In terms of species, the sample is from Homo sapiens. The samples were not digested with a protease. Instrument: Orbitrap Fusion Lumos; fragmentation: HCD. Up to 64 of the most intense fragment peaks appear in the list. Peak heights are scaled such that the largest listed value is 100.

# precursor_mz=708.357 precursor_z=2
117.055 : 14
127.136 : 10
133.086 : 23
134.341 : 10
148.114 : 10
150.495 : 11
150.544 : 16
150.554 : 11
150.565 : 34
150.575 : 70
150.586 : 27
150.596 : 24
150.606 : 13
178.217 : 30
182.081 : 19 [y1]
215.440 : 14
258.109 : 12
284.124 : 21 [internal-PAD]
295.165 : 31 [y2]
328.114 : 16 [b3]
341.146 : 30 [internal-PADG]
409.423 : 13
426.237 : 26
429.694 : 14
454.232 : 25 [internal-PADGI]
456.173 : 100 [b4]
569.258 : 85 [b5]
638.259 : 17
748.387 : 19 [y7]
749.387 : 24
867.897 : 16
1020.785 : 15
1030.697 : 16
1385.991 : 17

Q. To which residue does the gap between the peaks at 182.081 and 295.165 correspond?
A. The spacing comes out at 113.084. That corresponds to leucine or isoleucine (L/I), residue mass 113.084.

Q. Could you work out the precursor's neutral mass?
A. With 1.00728 as the proton mass, (m/z − 1.00728) × 2 = 1414.699 Da.

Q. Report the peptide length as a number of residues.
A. Length: 13 residues.

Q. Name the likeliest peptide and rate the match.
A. [-17.0265]-QSEQLVPADGILY 99%

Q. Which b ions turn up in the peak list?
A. b3, b4 and b5.